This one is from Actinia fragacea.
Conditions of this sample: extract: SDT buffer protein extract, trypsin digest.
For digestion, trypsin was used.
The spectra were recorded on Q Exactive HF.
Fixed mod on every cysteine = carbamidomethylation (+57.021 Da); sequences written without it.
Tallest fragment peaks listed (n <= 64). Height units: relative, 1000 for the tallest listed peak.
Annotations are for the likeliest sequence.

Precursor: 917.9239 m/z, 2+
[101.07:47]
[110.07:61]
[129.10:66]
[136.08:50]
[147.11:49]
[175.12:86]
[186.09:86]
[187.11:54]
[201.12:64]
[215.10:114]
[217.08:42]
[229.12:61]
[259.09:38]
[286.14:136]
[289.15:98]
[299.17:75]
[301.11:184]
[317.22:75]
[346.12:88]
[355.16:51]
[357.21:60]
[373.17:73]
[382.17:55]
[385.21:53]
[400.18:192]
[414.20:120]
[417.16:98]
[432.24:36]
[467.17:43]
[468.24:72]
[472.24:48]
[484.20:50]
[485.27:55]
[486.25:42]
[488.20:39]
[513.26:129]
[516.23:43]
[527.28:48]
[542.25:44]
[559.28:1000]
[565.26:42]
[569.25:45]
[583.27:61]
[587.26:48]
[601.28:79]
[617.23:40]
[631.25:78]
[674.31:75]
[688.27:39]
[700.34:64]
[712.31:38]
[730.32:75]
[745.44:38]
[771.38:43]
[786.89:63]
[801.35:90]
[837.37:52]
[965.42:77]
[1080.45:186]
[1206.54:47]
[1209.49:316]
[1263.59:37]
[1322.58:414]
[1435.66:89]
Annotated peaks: 175.12 y1, 559.28 y5, 674.31 y6, 837.37 y7, 965.42 y8, 1080.45 y9, 1209.49 y10, 1322.58 y11, 1435.66 y12, 215.10 b2, 400.18 b4, 513.26 b5, 542.25 y5-17, 382.17 b4-18, 187.11 a2, 485.27 a5, 186.09 int(GQ), 299.17 int(GQI), 301.11 int(DGQ), 414.20 int(DGQI), 101.07 imm. Q, 136.08 imm. Y
Peptide: VDGQIIEDQYDPGTER (99%)
Modified residues: none | Formula: C77H119N21O31 | Calculated monoisotopic mass: 1833.8381 Da | Precursor error: -2.6 ppm | Intensity explained: 59% | Cleavage: one end was not made by the enzyme | Order not shown by the fragments: V1-D2, G3-Q4, P12-E15